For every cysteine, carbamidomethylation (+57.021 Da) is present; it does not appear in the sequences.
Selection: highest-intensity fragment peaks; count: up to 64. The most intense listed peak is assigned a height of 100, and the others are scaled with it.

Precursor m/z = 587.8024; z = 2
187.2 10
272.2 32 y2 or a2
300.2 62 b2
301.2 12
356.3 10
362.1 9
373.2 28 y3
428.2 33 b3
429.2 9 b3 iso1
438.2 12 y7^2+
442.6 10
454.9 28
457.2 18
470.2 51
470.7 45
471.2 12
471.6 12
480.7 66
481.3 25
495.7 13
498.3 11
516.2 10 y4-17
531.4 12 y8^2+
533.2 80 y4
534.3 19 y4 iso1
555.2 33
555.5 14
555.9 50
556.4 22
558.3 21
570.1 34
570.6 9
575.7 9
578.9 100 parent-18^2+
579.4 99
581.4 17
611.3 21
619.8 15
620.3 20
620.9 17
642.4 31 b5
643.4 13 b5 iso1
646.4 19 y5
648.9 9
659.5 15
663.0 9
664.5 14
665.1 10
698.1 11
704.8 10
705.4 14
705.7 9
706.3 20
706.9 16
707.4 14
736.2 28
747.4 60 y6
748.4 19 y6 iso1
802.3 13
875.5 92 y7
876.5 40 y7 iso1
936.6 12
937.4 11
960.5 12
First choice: LWQTLCTPR (99%)
Molecular formula: C52H83N15O14S | Intensity explained: 42% | Cleavages seen: 6 of 8 | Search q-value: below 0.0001 | Protein's organism: Prymnesium parvum | Measured neutral mass: 1173.590 Da

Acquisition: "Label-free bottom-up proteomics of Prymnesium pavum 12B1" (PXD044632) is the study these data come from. The sample derives from Prymnesium parvum. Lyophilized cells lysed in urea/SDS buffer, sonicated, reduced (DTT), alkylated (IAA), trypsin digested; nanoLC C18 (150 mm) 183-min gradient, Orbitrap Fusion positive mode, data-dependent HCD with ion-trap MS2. The sample: strain: 12B1; material: lyophilized cell pellet; extract: tryptic peptides (urea/SDS lysate). Proteins were subjected to digestion with trypsin. Fragmentation: CID; instrument: Orbitrap Fusion. Fragment tolerance: 0.5 m/z.